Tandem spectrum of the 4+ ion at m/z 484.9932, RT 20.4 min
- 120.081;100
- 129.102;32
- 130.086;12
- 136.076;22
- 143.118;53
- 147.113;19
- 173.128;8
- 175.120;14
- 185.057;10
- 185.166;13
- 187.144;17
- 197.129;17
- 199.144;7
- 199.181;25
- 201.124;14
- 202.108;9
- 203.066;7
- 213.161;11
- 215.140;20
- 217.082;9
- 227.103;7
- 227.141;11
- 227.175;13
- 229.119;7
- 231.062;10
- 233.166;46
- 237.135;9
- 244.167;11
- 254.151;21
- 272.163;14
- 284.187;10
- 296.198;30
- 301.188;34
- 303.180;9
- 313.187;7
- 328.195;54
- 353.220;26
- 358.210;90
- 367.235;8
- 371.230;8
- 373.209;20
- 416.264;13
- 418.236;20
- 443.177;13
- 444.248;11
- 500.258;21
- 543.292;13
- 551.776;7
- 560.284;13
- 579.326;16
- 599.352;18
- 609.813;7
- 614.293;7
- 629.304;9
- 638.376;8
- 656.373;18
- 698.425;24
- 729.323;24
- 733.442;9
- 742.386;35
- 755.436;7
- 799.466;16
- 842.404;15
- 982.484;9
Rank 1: FIDDVEVHTAQTHAPEK - 85%
Elemental formula: C85H129N23O29; Calculated mass: 1935.9327 Da; Error: +5.7 ppm; Share of listed intensity explained: 23%; Bond coverage: 6 of 16; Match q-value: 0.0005; Observed mass: 1935.944 Da; Specificity: one end was not made by the enzyme
Peak annotations: F immonium (120.081), a2 (233.166), y1-H2O (129.102), y3 (373.209), y1 (147.113), y10^2 (560.284), y1-NH3 (130.086), y4 (444.248), y9 (982.484), y11^2 (609.813), y10-NH3^2 (551.776)

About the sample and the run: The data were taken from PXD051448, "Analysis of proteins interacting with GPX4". Origin (species): Homo sapiens. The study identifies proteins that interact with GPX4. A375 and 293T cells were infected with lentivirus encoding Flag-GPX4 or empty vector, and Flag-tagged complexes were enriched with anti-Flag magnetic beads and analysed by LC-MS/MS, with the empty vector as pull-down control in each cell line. The proteins had been digested by trypsin. Instrument = LTQ Orbitrap; fragmentation = HCD.